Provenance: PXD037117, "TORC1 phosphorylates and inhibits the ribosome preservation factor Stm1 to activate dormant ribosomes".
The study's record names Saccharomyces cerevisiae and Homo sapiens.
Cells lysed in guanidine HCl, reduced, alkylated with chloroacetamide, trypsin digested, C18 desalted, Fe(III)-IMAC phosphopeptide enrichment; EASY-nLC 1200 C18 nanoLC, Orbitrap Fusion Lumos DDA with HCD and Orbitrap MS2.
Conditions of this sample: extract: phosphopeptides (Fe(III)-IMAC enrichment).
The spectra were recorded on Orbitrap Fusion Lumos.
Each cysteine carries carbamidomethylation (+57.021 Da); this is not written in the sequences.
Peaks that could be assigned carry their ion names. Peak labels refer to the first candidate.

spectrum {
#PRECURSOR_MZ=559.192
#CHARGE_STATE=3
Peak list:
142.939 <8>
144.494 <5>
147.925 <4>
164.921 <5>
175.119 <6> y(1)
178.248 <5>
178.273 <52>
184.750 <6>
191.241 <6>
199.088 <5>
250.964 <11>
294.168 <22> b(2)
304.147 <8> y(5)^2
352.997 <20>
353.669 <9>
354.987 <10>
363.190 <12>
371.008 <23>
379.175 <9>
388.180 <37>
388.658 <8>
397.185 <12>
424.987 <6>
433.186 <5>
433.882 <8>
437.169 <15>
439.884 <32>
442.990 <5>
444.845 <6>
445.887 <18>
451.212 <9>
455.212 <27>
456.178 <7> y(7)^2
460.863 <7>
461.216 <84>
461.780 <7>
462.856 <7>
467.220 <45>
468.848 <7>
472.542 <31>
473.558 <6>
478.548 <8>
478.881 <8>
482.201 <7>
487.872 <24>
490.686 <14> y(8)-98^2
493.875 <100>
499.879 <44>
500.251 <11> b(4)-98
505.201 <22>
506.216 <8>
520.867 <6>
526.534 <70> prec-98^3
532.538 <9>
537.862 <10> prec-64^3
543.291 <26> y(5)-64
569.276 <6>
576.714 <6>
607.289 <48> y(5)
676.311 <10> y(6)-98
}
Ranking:
#1 RHS(+79.97)HS(+79.97)HS(+79.97)PM(+15.99)STR	very high
Modifications: phosphorylation on S3, phosphorylation on S5, phosphorylation on S7 and oxidation on M9; Calculated monoisotopic mass: 1674.5525 Da; Share of listed intensity explained: 22%; Bond coverage: 4 of 11; Neutral mass: 1674.554 Da